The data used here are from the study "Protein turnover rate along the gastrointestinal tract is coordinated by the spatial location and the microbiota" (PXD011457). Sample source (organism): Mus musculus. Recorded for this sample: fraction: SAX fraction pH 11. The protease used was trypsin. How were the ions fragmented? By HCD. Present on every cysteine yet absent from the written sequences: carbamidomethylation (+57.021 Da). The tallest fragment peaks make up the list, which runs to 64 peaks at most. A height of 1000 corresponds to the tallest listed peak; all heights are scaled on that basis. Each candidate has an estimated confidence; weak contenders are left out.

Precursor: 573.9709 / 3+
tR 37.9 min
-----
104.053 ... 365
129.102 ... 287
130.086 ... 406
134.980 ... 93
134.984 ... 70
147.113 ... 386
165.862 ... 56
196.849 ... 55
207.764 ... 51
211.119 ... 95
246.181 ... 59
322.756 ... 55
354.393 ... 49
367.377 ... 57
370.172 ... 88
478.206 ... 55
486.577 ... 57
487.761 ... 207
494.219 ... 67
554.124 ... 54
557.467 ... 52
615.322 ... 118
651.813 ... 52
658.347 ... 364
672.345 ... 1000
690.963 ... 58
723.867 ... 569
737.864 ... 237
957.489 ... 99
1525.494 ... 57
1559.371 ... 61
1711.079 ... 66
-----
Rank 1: ARAYGRGIEPTGNMVK
How sure: probable, 90%
PTMs: none
Precursor error: +1.3 ppm
Matched intensity: 69%
Cleavages seen: 5 of 15
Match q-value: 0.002
Measured neutral mass: 1718.891 Da
Order taken from the database: A1-E9, P10-G12
Fragment matches: 147.113 is y1, 246.181 is y2, 487.761 is b9(2+), 615.322 is b12(2+), 672.345 is b13(2+), 737.864 is b14(2+), 129.102 is y1-H2O, 130.086 is y1-NH3, 211.119 is b2-NH3, 658.347 is b6-NH3, 957.489 is b9-NH3, 370.172 is int PTGN, 104.053 is immonium M